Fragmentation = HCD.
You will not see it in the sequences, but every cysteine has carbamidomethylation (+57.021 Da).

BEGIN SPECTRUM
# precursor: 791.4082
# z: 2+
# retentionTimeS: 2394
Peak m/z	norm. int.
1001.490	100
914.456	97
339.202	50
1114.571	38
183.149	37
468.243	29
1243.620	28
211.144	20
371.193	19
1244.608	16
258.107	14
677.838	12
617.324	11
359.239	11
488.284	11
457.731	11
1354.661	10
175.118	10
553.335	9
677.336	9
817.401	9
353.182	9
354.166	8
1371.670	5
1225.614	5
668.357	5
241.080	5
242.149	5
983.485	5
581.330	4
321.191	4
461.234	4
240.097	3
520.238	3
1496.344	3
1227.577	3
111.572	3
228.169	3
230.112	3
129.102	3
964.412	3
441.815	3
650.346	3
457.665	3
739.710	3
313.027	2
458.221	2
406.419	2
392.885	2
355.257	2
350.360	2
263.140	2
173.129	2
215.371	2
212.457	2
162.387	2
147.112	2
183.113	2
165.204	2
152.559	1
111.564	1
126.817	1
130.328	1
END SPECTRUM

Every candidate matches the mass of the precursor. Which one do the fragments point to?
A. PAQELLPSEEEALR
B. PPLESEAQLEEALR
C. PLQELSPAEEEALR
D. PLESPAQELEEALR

Chosen: C (PLQELSPAEEEALR).

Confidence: 99%
Peak labels:
m/z 175.118: y1
m/z 183.149: a2
m/z 211.144: b2
m/z 230.112: internal QE-CO
m/z 240.097: internal QE-H2O
m/z 242.149: internal LQ
m/z 258.107: internal QE
m/z 321.191: b3-H2O
m/z 339.202: b3
m/z 353.182: internal LQE-H2O
m/z 359.239: y3
m/z 371.193: internal LQE
m/z 457.731: y8++
m/z 458.221: internal QELS
m/z 468.243: b4
m/z 488.284: y4
m/z 553.335: a5
m/z 581.330: b5
m/z 617.324: y5
m/z 650.346: b6-H2O
m/z 668.357: b6
m/z 677.336: y12-H2O++
m/z 677.838: y12-H2O++ 13C
m/z 817.401: y7
m/z 914.456: y8
m/z 983.485: y9-H2O
m/z 1001.490: y9
m/z 1114.571: y10
m/z 1225.614: y11-H2O
m/z 1243.620: y11
m/z 1354.661: y12-NH3
m/z 1371.670: y12